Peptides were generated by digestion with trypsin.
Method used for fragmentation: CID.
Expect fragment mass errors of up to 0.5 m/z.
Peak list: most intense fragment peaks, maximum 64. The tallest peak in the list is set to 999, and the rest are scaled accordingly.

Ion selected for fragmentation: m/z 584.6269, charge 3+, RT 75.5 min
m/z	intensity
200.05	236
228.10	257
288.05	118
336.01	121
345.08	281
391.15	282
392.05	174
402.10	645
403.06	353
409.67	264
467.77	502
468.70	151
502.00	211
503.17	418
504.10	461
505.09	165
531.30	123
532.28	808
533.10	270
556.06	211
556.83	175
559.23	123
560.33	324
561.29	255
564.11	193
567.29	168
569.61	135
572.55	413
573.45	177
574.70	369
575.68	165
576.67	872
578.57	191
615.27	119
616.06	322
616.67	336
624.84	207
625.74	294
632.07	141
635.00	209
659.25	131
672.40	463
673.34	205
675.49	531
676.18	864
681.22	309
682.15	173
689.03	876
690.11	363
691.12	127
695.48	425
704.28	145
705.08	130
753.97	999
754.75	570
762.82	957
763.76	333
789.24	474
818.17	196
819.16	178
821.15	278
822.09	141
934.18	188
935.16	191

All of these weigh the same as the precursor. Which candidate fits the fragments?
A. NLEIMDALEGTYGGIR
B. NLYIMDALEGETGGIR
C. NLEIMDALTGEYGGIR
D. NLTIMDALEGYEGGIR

B fits best.

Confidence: 0.99
Assigned peaks:
m/z 200.05: a2
m/z 228.10: b2
m/z 288.05: y2
m/z 345.08: y3
m/z 391.15: b3
m/z 402.10: y4
m/z 409.67: y8++
m/z 467.77: b8++
m/z 502.00: y10++
m/z 503.17: y5
m/z 504.10: b4
m/z 505.09: b4 isotope
m/z 532.28: b9++
m/z 559.23: y11++
m/z 578.57: p-H2O+++
m/z 624.84: y12++
m/z 632.07: y6
m/z 635.00: b5
m/z 676.18: b12++
m/z 681.22: y13++
m/z 689.03: y7
m/z 690.11: y7 isotope
m/z 704.28: b13++
m/z 762.82: y14++
m/z 789.24: b15++
m/z 818.17: y8
m/z 821.15: b7
m/z 822.09: b7 isotope
m/z 934.18: b8